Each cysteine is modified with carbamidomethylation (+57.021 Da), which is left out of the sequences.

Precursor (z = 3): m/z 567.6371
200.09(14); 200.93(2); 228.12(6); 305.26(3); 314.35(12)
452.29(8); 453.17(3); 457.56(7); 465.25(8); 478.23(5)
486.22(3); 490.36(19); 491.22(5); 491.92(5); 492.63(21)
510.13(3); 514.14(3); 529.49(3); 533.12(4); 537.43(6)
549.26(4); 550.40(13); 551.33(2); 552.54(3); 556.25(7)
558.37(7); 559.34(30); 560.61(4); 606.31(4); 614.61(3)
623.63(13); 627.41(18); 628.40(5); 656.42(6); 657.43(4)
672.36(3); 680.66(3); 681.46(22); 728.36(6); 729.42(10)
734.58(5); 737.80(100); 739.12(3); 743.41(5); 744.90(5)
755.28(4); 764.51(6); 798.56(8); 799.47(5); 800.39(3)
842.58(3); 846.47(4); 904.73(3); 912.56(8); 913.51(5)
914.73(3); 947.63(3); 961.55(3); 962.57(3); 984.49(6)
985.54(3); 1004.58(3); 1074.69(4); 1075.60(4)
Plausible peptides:
1) NIIDKVDYIHSLDR (confidence 99%)
PTMs: none
Molecular formula: C75H121N21O24
Precursor mass error: +0.1 ppm
Source protein: Pyridoxal phosphate homeostasis protein (HNR31_000840, A0A7V9Z4V3)
Protein's organism: Thermaerobacillus caldiproteolyticus
Stretches of unproven order: N1-I2, I3-D4, V6-D7, S11-R14
Fragment matches: y4 at 490.36, y5 at 627.41, y5²⁺ at 314.35, y7²⁺ at 452.29, y9²⁺ at 559.34, y10²⁺ at 623.63, y12²⁺ at 737.80, b2 at 228.12, b7 at 798.56, b8 at 961.55, b9 at 1074.69, y9-H2O²⁺ at 550.40, a2 at 200.09, y4 iso1 at 491.22, y5 iso1 at 628.40, b7 iso1 at 799.47

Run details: The biological material was derived from Thermaerobacillus caldiproteolyticus. Recorded for this sample: strain: 1A02591; material: culture supernatant (secretome); medium: casein medium (0.3% casein, 0.2% yeast extract, artificial seawater, pH 7.5); time: 12 h growth at 55°C; extract: TCA/acetone precipitated proteins, trypsin digest; genome: JAEILW000000000. The protease here was trypsin. Mass spectrometer LTQ Orbitrap Elite, fragmentation CID. Fragment m/z values are accurate only to about 0.5.